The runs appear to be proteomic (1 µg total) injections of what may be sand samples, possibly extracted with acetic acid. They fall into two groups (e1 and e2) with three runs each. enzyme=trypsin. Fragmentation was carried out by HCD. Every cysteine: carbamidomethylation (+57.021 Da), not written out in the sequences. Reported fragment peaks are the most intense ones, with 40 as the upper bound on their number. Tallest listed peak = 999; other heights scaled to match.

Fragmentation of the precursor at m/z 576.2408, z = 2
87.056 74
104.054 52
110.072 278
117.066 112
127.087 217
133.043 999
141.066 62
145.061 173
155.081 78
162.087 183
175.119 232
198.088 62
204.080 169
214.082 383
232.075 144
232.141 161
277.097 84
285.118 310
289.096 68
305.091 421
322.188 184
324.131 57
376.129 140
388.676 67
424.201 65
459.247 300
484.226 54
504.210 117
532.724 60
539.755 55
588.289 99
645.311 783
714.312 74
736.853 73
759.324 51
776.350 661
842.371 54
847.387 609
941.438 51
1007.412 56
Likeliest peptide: SGCAMGEHFR
Confidence in the match: 0.99
Calculated mass: 1150.4648 Da; Precursor mass error: +2.0 ppm; Bond coverage: 9 of 9; Termini: one end was not made by the enzyme; Order not fixed by the main ion series: none
What each peak is: imm M = 104.054; imm H = 110.072; a2 = 117.066; imm C(cam) = 133.043; b2 = 145.061; y1 = 175.119; CA-CO internal = 204.080; CA internal = 232.075; a3 = 277.097; GCA internal = 289.096; b3 = 305.091; y2 = 322.188; GEH internal = 324.131; b4 = 376.129; y6^2 = 388.676; y7^2 = 424.201; y3 = 459.247; y8^2 = 504.210; y9^2 = 532.724; y4 = 588.289; y5 = 645.311; y6-NH3 = 759.324; y6 = 776.350; y7 = 847.387; y8 = 1007.412